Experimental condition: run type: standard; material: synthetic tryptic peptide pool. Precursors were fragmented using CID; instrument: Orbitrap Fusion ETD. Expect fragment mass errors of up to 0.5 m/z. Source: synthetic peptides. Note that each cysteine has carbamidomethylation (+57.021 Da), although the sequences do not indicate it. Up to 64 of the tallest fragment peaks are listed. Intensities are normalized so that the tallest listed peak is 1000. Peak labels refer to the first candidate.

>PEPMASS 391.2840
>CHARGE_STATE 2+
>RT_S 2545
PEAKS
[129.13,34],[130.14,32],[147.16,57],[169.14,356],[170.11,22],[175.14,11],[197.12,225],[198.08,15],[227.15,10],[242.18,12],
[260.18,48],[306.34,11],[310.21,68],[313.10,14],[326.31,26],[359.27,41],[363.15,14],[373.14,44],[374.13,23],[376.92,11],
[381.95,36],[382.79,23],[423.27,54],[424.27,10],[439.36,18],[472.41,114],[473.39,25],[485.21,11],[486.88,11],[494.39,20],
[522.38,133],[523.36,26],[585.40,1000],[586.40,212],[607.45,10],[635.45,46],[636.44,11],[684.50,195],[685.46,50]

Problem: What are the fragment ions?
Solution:
* 147.16 = y1 +K
* 260.18 = y2 +I
* 359.27 = y3 +V
* 472.41 = y4 +L
* 585.40 = y5 +L
* 684.50 = y6 +V
* 197.12 = b2 +PV
* 310.21 = b3 +L
* 423.27 = b4 +L
* 522.38 = b5 +V
* 635.45 = b6 +I
* 129.13 = y1-H2O
* 169.14 = a2
* 424.27 = b4 13C
* 473.39 = y4 13C
* 523.36 = b5 13C
* 586.40 = y5 13C
* 636.44 = b6 13C
* 685.46 = y6 13C

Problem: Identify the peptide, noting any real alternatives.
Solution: PVLLVIK [0.99]

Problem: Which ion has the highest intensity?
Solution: The peak at m/z 585.40 is y5: the last 5 residues (LLVIK), charge 1+.

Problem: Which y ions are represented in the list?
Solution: y1, y2, y3, y4, y5 and y6.

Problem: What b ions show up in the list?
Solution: b2, b3, b4, b5 and b6.